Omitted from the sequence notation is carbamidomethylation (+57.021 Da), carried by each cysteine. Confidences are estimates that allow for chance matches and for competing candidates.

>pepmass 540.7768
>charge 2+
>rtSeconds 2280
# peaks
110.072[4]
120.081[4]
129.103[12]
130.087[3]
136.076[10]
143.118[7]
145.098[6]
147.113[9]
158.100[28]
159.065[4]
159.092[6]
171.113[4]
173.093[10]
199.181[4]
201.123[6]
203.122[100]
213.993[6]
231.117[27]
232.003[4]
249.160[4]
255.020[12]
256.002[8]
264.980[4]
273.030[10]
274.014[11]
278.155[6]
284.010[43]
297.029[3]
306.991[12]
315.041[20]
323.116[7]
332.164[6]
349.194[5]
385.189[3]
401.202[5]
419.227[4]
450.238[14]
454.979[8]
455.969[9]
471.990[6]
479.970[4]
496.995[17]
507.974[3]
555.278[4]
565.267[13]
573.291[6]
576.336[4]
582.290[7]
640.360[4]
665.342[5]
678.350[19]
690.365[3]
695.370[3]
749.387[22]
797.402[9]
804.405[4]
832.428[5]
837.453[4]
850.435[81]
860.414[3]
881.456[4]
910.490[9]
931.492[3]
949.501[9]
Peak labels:
- 203.122: a2+
- 850.435: y8+
- 231.117: b2+
- 749.387: y7+
- 678.350: y6+
- 450.238: y4+
- 565.267: y5+
- 129.103: y1-H2O+
- 173.093: internal TA
- 147.113: y1+
- 949.501: y9+
- 201.123: internal VT
- 278.155: y2+
- 145.098: internal TA-CO
- 332.164: b3+
- 349.194: y3+
- 401.202: internal TALD
- 832.428: y8-H2O+
- 931.492: y9-H2O+
- 130.087: y1-NH3+
- 385.189: b4-H2O+
Proposed peptide: MVTALDTAMK, 99%
Formula: C45H81N11O15S2 | Precursor error: +3.3 ppm | Matched intensity: 52% | Cleavages seen: 9 of 9 | Protein match: Bridging integrator 3 (BIN3, Q9NQY0) | Protein positions: 81-90 | Precursor neutral mass: 1079.539 Da | Order not fixed by the main ion series: none

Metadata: Sample species: Homo sapiens. Fragmentation was done with HCD.